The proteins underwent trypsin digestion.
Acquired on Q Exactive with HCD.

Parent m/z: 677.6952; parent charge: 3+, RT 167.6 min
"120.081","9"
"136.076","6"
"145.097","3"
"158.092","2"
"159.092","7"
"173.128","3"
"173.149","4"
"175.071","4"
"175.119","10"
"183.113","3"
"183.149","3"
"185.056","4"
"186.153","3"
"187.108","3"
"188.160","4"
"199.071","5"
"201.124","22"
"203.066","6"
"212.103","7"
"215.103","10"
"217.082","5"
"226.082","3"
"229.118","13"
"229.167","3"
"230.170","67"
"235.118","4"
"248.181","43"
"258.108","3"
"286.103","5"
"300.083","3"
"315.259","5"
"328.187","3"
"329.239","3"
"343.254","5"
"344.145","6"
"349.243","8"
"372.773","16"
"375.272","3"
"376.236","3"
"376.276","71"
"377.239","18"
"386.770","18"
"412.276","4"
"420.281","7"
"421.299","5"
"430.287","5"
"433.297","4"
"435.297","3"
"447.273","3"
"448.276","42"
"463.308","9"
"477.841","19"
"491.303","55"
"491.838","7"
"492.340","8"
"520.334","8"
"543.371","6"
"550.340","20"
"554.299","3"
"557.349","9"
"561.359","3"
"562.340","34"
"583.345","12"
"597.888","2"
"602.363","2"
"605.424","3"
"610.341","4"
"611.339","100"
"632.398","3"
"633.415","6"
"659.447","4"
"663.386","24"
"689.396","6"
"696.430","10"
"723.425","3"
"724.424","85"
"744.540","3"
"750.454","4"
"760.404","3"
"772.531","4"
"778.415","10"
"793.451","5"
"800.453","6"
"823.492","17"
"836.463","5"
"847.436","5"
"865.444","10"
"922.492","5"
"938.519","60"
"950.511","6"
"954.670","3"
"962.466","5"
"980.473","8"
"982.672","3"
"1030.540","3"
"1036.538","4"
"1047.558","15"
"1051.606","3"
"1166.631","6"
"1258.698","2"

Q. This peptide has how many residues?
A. The peptide is 14 residues long.

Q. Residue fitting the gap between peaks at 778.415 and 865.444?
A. Peak-to-peak difference 87.029; matches serine (S), residue mass 87.032.

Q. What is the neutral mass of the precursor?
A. With 1.00728 as the proton mass, (m/z − 1.00728) × 3 = 2030.064 Da.

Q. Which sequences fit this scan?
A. [+229.1629]-FAYIVDLDSDTADK[+229.1629]
Confidence: near certain, 99%

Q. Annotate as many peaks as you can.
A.
m/z 120.081: imm. F
m/z 136.076: imm. Y
m/z 175.071: internal DS-CO
m/z 185.056: internal DS-H2O
m/z 187.108: internal VD-CO
m/z 199.071: internal DT-H2O
m/z 201.124: internal DL-CO
m/z 203.066: internal DS
m/z 215.103: internal VD
m/z 217.082: internal DT
m/z 229.118: internal DL
m/z 230.170: whole tag
m/z 328.187: internal IVD
m/z 344.145: internal DLD
m/z 349.243: a1+
m/z 376.276: y1+
m/z 377.239: b1+
m/z 420.281: a2+
m/z 448.276: b2+
m/z 491.303: y2+
m/z 562.340: y3+
m/z 583.345: a3+
m/z 611.339: b3+
m/z 663.386: y4+
m/z 696.430: a4+
m/z 724.424: b4+
m/z 760.404: y5-H2O+
m/z 778.415: y5+
m/z 823.492: b5+
m/z 847.436: y6-H2O+
m/z 865.444: y6+
m/z 938.519: b6+
m/z 962.466: y7-H2O+
m/z 980.473: y7+
m/z 1051.606: b7+
m/z 1166.631: b8+

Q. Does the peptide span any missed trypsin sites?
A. Zero.

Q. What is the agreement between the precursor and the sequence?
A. Expected m/z 677.6944; deviation +1.2 ppm.

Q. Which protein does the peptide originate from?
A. E3 ubiquitin-protein ligase TRIM47 (TRIM47, Q96LD4), residues 426 to 439.

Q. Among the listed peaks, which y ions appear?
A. y1, y2, y3, y4, y5, y6 and y7.